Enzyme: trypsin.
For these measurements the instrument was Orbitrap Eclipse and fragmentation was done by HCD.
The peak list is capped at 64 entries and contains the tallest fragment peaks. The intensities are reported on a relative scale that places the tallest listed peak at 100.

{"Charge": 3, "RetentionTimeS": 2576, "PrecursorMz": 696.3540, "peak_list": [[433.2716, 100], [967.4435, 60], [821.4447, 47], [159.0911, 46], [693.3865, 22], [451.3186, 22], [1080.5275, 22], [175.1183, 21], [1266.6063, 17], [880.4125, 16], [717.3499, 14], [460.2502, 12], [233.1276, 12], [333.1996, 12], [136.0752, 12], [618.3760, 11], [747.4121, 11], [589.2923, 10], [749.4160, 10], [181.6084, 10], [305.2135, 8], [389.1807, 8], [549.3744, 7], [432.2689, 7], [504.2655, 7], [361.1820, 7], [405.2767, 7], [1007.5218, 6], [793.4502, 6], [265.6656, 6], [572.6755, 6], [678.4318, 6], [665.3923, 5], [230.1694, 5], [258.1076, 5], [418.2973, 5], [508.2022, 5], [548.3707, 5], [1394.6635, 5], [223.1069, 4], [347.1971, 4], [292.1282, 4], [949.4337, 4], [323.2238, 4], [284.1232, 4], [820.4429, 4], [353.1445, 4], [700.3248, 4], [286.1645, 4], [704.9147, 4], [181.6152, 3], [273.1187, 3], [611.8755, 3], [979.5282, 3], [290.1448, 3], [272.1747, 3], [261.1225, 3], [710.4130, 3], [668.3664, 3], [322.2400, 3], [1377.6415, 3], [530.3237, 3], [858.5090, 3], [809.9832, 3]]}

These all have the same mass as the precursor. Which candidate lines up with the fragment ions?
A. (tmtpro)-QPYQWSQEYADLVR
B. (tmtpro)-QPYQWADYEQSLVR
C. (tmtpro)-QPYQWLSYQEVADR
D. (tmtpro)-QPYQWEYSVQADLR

Final answer: C, (tmtpro)-QPYQWLSYQEVADR. Matching the b and y ions to the spectrum gives 9 for A, 9 for B, 16 for C and 9 for D.

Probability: 99%
Peak labels:
b1	433.2716
y8	967.4435
b4	821.4447
W immonium	159.0911
b3	693.3865
y9	1080.5275
y1	175.1183
y10	1266.6063
y7	880.4125
y6	717.3499
y4	460.2502
PY-CO internal	233.1276
Y immonium	136.0752
y5	589.2923
cleaved tag	305.2135
PYQ internal	389.1807
y3	361.1820
a1	405.2767
b5	1007.5218
a4	793.4502
a3	665.3923
QE internal	258.1076
SYQE internal	508.2022
y11	1394.6635
YQ internal	292.1282
y8-H2O	949.4337
y6-NH3	700.3248
y2-NH3	273.1187
a5	979.5282
y2	290.1448
PY internal	261.1225
y11-NH3	1377.6415
b2	530.3237